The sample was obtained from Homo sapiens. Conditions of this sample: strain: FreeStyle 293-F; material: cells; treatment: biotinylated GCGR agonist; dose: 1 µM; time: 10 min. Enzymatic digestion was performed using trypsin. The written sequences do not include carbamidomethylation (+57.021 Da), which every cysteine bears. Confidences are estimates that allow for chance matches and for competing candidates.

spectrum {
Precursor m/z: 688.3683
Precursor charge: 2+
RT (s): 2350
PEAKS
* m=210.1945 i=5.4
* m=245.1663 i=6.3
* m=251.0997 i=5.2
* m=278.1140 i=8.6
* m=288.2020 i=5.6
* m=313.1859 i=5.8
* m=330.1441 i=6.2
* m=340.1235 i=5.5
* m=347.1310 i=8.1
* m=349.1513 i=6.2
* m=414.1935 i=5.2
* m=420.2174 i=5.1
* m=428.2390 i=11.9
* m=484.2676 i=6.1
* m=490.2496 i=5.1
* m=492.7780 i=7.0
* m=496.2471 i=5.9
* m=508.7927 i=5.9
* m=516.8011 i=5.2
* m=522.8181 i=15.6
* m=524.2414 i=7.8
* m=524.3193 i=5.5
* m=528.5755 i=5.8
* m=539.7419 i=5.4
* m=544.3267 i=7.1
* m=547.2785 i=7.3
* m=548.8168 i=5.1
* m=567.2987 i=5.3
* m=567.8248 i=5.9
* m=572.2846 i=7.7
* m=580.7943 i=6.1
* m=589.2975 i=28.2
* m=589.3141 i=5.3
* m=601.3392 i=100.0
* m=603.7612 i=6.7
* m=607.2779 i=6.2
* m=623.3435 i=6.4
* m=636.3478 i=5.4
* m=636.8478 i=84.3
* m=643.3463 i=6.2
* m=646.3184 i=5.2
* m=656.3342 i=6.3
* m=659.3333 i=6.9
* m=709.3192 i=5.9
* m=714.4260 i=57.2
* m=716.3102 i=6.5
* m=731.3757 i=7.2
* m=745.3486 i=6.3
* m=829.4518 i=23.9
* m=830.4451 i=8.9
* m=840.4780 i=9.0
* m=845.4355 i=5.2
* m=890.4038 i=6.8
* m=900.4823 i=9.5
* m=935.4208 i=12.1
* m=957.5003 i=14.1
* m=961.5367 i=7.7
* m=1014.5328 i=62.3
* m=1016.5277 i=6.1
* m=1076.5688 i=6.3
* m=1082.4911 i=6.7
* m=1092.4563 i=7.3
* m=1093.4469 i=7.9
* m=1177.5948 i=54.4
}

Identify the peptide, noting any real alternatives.
VVYGGADIGQQIR, probability 0.99

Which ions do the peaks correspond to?
278.11: internal-YGG
288.20: y2
349.15: internal-YGGA
414.19: internal-DIGQ
544.33: y4
547.28: b6
580.79: y11-17^2+
589.30: y11^2+
601.34: y5
714.43: y6
829.45: y7
900.48: y8
957.50: y9
1014.53: y10
1177.59: y11

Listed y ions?
y2, y4, y5, y6, y7, y8, y9, y10 and y11.

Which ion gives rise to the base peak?
m/z 601.3392 is labelled y5, which refers to the last 5 residues (GQQIR), charge 1+.

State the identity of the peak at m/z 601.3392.
Identity of m/z 601.3392: y5 - the last 5 residues (GQQIR), charge 1+.